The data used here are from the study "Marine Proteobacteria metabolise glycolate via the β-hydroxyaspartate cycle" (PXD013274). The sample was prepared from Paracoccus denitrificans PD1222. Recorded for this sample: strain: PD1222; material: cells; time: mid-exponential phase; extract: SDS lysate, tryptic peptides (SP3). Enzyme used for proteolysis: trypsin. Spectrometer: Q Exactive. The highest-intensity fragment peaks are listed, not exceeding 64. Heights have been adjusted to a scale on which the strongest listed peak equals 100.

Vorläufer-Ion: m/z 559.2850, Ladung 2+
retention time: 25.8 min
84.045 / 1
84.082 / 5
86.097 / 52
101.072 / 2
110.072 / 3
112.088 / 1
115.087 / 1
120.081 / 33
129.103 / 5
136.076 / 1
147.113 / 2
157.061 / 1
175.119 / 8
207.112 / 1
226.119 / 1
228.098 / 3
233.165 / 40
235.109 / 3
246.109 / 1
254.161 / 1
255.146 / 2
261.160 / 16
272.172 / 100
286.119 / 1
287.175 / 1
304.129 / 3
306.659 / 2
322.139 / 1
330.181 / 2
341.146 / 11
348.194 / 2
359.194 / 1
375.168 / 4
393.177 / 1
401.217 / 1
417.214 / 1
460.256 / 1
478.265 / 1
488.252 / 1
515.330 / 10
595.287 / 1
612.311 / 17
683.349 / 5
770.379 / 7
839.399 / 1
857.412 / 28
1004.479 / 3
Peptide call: IFSSAPQDPR - 0.99
Modified residues: none
Molecular formula: C49H76N14O16
Mass error: -0.8 ppm
Matched intensity: 90%
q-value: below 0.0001
Protein match: Undecaprenyl-diphosphatase (uppP, A1AZA9)
Taxon: Paracoccus denitrificans
Marked peaks: 84.045 imm Q-NH3, 86.097 imm L/I, 101.072 imm Q, 112.088 imm R-NH3, 120.081 imm F, 175.119 y1, 207.112 int. FS-CO, 226.119 int. PQ, 228.098 int. SSA-H2O, 233.165 a2, 235.109 int. FS, 246.109 int. SSA, 254.161 y2-H2O, 255.146 y2-NH3, 261.160 b2, 272.172 y2, 304.129 int. FSS-H2O, 306.659 y5 2+, 322.139 int. FSS, 330.181 b3-H2O, 341.146 int. PQD, 348.194 b3, 393.177 int. FSSA, 417.214 b4-H2O, 488.252 b5-H2O, 595.287 y5-NH3, 612.311 y5, 683.349 y6, 770.379 y7, 839.399 y8-H2O, 857.412 y8, 1004.479 y9